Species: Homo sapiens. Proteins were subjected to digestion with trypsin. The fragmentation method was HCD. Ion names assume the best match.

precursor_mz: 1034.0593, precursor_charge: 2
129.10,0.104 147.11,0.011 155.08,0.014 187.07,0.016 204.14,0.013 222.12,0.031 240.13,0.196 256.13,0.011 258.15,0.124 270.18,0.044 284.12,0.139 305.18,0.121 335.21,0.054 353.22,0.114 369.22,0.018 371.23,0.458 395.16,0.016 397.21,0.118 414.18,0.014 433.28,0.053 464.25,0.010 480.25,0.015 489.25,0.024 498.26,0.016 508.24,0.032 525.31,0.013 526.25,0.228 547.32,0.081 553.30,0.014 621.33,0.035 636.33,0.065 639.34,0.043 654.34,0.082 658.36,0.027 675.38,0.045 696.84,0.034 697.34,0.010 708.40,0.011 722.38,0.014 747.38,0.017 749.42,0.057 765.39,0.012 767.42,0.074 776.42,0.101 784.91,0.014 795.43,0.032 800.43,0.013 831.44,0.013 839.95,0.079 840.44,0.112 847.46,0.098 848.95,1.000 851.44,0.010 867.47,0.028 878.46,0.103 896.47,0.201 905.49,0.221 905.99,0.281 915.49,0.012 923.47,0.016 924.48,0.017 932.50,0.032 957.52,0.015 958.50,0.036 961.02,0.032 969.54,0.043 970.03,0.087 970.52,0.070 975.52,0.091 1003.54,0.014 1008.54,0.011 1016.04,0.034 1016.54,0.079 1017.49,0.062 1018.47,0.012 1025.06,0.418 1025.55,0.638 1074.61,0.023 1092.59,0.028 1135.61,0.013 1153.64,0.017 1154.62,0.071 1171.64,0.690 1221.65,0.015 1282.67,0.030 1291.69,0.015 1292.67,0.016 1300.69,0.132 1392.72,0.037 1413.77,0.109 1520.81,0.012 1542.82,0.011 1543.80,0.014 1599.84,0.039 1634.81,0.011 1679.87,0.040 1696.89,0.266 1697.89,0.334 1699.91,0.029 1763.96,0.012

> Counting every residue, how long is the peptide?
Residue count: 19.

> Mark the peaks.
147.11 y1 +K
204.14 y2 +G
305.18 y3 +T
433.28 y4 +K
547.32 y5 +N
675.38 y6 +Q
776.42 y7 +T
847.46 y8 +A
975.52 y9 +Q
1171.64 y11 +PV
1300.69 y12 +E
1413.77 y13 +L
1542.82 y14 +E
1599.84 y15 +G
800.43 y15²⁺
1696.89 y16 +P
848.95 y16²⁺
905.49 y17²⁺ +L
969.54 y18²⁺ +K
258.15 b2 +EK
371.23 b3 +L
525.31 b5 +PG
654.34 b6 +E
767.42 b7 +L
896.47 b8 +E
1092.59 b10 +PV
1291.69 b12 +QA
1392.72 b13 +T
1520.81 b14 +Q
1634.81 b15 +N
932.50 b17²⁺ +KT
961.02 b18²⁺ +G
129.10 y1-H2O
658.36 y6-NH3
957.52 y9-H2O
958.50 y9-NH3
1153.64 y11-H2O
1154.62 y11-NH3
1282.67 y12-H2O
1679.87 y16-NH3
839.95 y16-H2O²⁺
840.44 y16-NH3²⁺
240.13 b2-H2O
353.22 b3-H2O
636.33 b6-H2O
749.42 b7-H2O
878.46 b8-H2O
1025.06 precursor-H2O²⁺
1025.55 precursor-NH3²⁺
155.08 internal-PG
187.07 internal-GE
284.12 internal-PGE
397.21 internal-LPGE
526.25 internal-PGELE
905.99 y17²⁺ 13C
970.03 y18²⁺ 13C
1697.89 y16 13C

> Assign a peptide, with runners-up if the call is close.
EKLPGELEPVQATQNKTGK
Reliability: 99%
Other contenders: nothing close